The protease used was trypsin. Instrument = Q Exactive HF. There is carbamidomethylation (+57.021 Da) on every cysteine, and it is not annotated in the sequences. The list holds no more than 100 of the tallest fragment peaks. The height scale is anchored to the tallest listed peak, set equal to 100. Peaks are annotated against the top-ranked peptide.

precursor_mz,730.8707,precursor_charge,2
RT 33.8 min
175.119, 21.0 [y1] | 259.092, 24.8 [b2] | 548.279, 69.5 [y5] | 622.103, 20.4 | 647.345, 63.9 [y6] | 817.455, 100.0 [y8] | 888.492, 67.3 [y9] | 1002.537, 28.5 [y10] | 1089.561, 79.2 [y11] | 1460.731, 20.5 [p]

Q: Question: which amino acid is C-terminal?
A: Residue: arginine (R).

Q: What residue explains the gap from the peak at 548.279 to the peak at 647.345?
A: Taking the difference yields 99.066, in agreement with valine (V), residue mass 99.068.

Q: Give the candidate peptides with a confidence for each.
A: EELSNAGLVSTGQR
Confidence: near certain, 99%

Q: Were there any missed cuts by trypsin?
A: No site was missed.

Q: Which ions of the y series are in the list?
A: y1, y5, y6, y8, y9, y10 and y11.